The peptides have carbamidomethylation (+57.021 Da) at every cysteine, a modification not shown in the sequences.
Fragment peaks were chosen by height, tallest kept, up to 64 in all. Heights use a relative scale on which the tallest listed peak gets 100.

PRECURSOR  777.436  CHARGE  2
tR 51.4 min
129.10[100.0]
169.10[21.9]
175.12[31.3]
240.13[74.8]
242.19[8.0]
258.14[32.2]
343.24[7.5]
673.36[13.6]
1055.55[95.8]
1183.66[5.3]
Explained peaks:
175.12 → y1 +R
673.36 → y6
1055.55 → y10
258.14 → b3 +VSA
169.10 → b2-H2O
240.13 → b3-H2O
242.19 → internal LK
Shortlist:
- VSALKPAVDQALADR - highly likely, 90%
Modifications: none; Chemical formula: C67H116N20O22; Monoisotopic mass: 1552.8573 Da; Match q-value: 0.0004; Observed mass: 1552.857 Da

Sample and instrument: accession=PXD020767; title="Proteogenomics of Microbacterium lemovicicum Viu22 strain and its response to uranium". The material is from Microbacterium sp. LEw-1055. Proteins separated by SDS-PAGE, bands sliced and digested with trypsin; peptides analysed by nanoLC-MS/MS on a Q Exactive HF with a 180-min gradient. The sample: strain: Viu22. Cleaved with trypsin. The peptides were measured on Q Exactive HF.